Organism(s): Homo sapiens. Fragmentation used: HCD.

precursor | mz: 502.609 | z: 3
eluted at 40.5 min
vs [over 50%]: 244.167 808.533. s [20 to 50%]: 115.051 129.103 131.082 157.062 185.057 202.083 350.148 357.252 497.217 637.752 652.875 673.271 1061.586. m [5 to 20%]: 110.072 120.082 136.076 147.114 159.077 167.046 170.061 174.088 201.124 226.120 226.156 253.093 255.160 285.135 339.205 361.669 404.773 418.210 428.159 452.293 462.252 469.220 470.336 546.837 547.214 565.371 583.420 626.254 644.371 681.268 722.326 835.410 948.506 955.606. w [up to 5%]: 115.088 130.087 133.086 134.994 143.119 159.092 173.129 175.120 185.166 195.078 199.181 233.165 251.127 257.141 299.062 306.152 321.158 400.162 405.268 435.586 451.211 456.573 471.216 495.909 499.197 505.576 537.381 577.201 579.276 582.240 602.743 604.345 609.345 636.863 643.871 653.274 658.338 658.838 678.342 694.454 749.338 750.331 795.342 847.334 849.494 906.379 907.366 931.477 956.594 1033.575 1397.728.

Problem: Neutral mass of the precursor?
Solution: 1504.805 Da, i.e. (m/z − 1.00728) × 3.

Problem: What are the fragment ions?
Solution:
Imm-H	110.072
Imm-F	120.082
y(1)-H2O	129.103
y(1)-NH3	130.087
y(1)	147.114
a(2)	174.088
b(2)-NH3	185.057
b(2)	202.083
internal PQ	226.120
y(2)-H2O	226.156
y(2)	244.167
internal DH	253.093
internal HF-CO	257.141
internal HF	285.135
internal PQL	339.205
internal PDH	350.148
y(3)	357.252
internal DHF	400.162
y(7) 2+	404.773
y(11) 3+	435.586
y(4)	470.336
internal PDHF	497.217
y(9) 2+	546.837
internal PQLLL	565.371
y(5)	583.420
y(10) 2+	604.345
y(11)-H2O 2+	643.871
y(11) 2+	652.875
b(6)-NH3	681.268
y(6)-NH3	694.454
internal PDHFPQ	722.326
b(7)	795.342
y(7)	808.533
b(8)-NH3	906.379
y(8)	955.606

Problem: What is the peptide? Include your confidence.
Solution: SNPDHFPQLLLPK
Match probability: 99%